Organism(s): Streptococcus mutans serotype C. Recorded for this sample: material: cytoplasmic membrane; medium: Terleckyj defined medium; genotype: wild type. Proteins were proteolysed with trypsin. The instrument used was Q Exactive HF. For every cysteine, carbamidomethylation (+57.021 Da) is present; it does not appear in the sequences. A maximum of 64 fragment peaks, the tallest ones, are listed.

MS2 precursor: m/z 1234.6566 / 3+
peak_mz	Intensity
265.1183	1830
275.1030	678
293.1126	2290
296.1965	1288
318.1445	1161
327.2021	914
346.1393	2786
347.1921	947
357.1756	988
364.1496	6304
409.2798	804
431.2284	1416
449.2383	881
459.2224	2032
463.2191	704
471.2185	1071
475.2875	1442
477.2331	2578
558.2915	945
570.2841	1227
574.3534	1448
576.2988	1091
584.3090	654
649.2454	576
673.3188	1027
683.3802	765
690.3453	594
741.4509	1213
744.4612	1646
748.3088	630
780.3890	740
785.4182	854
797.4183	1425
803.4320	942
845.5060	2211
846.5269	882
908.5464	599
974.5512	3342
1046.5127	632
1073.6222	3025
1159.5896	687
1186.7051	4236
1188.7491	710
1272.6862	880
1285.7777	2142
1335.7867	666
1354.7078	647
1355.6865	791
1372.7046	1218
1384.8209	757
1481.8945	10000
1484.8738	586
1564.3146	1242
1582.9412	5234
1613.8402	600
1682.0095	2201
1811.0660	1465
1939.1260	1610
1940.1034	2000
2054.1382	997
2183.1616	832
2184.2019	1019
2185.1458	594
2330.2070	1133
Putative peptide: EYALVNLDQLNVFEDGAEVTPVVLVETGIVKAEK - very high, 99%
Modified residues: none; Theoretical neutral mass: 3700.9451 Da; Backbone bonds with an ion: 25 of 33; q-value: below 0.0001; Protein match: Large ribosomal subunit protein uL15 (rplO, Q8DS31); Location: 73-106; Species: Streptococcus mutans
Ions assigned: y3 (347.19); y4 (475.29); y5 (574.35); y7 (744.46); y8 (845.51); y9 (974.55); y10 (1073.62); y11 (1186.71); y12 (1285.78); y14 (1481.89); y14²⁺ (741.45); y15 (1582.94); y16 (1682.01); y17 (1811.07); y19 (1939.13); y20 (2054.14); y21 (2183.16); b2 (293.11); b3 (364.15); b4 (477.23); b5 (576.30); b6 (690.35); b7 (803.43); b9 (1046.51); b10 (1159.59); b12 (1372.70); b2-H2O (275.10); b3-H2O (346.14); b4-H2O (459.22); b5-H2O (558.29); b6-NH3 (673.32); b7-H2O (785.42); b12-H2O (1354.71); b12-NH3 (1355.69); a2 (265.12); a4 (449.24); PVV internal (296.20); LVN internal (327.20); LDQ internal (357.18); PVVL internal (409.28); NLDQ internal (471.22)